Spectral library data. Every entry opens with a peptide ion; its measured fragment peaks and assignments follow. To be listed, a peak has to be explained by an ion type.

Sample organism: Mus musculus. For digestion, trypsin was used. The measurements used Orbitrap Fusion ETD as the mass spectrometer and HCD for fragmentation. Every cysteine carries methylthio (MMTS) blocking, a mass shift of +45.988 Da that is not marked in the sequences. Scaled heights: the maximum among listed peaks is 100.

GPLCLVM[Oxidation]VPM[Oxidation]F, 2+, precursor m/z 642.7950
875.421 (18) = b8
811.422 (13) = b8-CH4SO
776.353 (15) = b7
712.353 (10) = b7-CH4SO
629.317 (11) = b6
601.319 (4) = a6
530.251 (4) = b5
509.191 (8) = internal-CLVM[Oxidation]
502.252 (10) = a5
473.227 (4) = internal-PLCL
417.165 (6) = b4
410.175 (100) = y3
362.155 (5) = internal-CLV
360.196 (6) = internal-LVM[Oxidation]
360.142 (5) = internal-PLC
346.176 (29) = y3-CH4SO
313.122 (23) = y2
268.164 (10) = b3
249.123 (8) = y2-CH4SO
247.111 (7) = internal-VM[Oxidation]
245.095 (42) = internal-PM[Oxidation]
240.171 (7) = a3
166.085 (10) = y1
155.081 (26) = b2
127.086 (18) = a2
120.080 (19) = immonium F
Conf.: 99%

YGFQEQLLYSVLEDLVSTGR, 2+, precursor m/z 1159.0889
1692.919 (12) = y15
1565.864 (32) = y14 isotope
1564.858 (30) = y14
1451.778 (74) = y13
1338.693 (100) = y12
1175.629 (87) = y11
1124.549 (9) = b9-H2O
1088.586 (24) = y10
989.527 (43) = y9
979.489 (15) = b8
876.447 (24) = y8
866.402 (19) = b7
747.399 (16) = y7
632.371 (32) = y6
625.262 (14) = b5
519.289 (15) = y5
496.219 (13) = b4
420.220 (28) = y4
358.163 (12) = internal-LED
258.108 (14) = internal-QE
245.077 (10) = internal-ED
136.075 (15) = immonium Y
120.080 (43) = immonium F
Conf.: 99%

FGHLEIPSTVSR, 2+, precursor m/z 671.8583
1001.559 (86) = y9
888.481 (94) = y8
870.467 (8) = y8-H2O
759.438 (47) = y7
697.369 (16) = b6
662.853 (12) = precursor-H2O++
646.354 (100) = y6
629.330 (6) = y6-NH3
584.284 (24) = b5
569.816 (30) = y10++
556.288 (7) = a5
455.242 (16) = b4
427.247 (18) = a4
342.157 (61) = b3
324.145 (8) = b3-H2O
251.151 (14) = internal-HL
223.156 (11) = internal-HL-CO
201.123 (10) = internal-TV
175.119 (15) = y1
120.081 (7) = immonium F
Conf.: 99%